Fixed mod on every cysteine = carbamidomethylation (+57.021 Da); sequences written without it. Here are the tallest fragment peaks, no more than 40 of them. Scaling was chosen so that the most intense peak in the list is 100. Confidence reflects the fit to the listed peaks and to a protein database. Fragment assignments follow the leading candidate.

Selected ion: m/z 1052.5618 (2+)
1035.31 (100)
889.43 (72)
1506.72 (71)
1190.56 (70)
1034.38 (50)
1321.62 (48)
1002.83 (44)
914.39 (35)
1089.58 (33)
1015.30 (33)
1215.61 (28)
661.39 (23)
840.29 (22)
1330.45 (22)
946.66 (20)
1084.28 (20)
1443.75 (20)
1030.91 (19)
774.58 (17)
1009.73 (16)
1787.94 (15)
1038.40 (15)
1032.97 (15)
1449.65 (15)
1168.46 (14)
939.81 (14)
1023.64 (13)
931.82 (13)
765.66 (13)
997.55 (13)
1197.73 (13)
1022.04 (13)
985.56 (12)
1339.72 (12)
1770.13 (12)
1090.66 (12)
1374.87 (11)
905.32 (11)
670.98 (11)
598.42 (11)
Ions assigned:
661.39,y6
774.58,y7 +I
889.43,y8 +D
1002.83,y9 +L
1089.58,y10 +S
1190.56,y11 +T
1321.62,y12 +M
1449.65,y13 +Q
1506.72,y14 +G
931.82,y17++ +ELL
598.42,b5
914.39,b8 +GQM
1015.30,b9 +T
1215.61,b11 +SL
1330.45,b12 +D
1443.75,b13 +I
1787.94,b16 +CAL
985.56,y9-NH3
997.55,b9-H2O
1197.73,b11-H2O
1090.66,y10 M+1
Candidate peptides:
* IEELLGQMTSLDICALGIK | 0.99
Modified residues: only the fixed ones
Molecular formula: C91H158N22O30S2
Calculated mass: 2103.0956 Da
Backbone bonds with an ion: 11 of 18
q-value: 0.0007
Species: Saccharomyces cerevisiae
Measured neutral mass: 2103.109 Da

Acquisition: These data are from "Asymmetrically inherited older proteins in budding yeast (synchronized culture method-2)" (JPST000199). The specimen is from Saccharomyces cerevisiae. The study seeks yeast proteins whose older copies are preferentially retained by mother cells at division, which may contribute to replicative aging. Virgin G1 cells were grown through one synchronized cycle while newly synthesized proteins were labelled with stable-isotope amino acids; mother and daughter cells were then separated and their proteomes analysed in three datasets, each fractionated. Sample details: run type: fraction series; material: mother cells; time: one synchronized cell cycle from virgin G1 cells; fraction: 2. Protease for the digest: trypsin. Instrument: LTQ Orbitrap. Fragments were measured at unit resolution, so match them within 0.5 m/z.